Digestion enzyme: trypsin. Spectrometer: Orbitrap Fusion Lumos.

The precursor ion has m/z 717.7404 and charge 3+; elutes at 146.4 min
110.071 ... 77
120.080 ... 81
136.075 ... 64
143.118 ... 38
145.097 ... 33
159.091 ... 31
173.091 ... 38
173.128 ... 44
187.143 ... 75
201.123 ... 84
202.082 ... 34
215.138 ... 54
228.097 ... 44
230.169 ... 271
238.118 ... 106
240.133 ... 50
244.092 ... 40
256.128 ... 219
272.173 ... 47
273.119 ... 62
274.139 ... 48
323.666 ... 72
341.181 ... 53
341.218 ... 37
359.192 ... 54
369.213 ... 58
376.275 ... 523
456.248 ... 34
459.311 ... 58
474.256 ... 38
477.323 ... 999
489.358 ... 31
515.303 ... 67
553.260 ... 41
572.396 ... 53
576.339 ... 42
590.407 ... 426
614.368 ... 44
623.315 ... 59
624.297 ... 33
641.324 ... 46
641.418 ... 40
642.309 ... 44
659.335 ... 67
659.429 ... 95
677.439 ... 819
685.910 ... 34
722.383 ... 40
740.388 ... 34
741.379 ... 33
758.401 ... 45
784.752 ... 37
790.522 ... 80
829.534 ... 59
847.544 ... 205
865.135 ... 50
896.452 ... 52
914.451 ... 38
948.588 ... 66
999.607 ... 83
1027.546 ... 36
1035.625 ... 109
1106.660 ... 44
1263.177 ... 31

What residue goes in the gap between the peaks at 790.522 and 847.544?
A residue mass of 57.021, that of glycine (G), matches the observed gap of 57.022.

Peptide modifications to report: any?
Yes. Mods: a TMT 6/10/11-plex tag on K20.

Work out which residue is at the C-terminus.
Lysine, symbol K.

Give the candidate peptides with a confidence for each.
ATTLSNAVSSLASTGLSLTK[TMT6plex] (99%)

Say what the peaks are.
145.097 [a2], 173.091 [b2], 173.128 [LS-CO internal], 187.143 [TL-CO internal], 201.123 [LS internal], 202.082 [SN internal], 215.138 [TL internal], 230.169 [cleaved tag], 256.128 [b3-H2O], 273.119 [SNA internal], 274.139 [b3], 359.192 [SSLA internal], 369.213 [b4-H2O], 376.275 [y1], 456.248 [b5-H2O], 459.311 [y2-H2O], 474.256 [b5], 477.323 [y2], 572.396 [y3-H2O], 590.407 [y3], 641.324 [b7-H2O], 642.309 [b7-NH3], 659.335 [b7], 659.429 [y4-H2O], 677.439 [y4], 740.388 [b8-H2O], 741.379 [b8-NH3], 758.401 [b8], 790.522 [y5], 829.534 [y6-H2O], 847.544 [y6], 914.451 [b10-H2O], 948.588 [y7], 1027.546 [b11-H2O], 1035.625 [y8], 1106.660 [y9]

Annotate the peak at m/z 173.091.
The annotation at m/z 173.091 is b2, which stands for the first 2 residues (AT), charge 1+.

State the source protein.
ENTH domain-containing protein (PICALM, A0ABI7YYW7), residues 299 to 318.

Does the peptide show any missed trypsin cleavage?
No site was missed.

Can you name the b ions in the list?
b2, b3, b5, b7 and b8.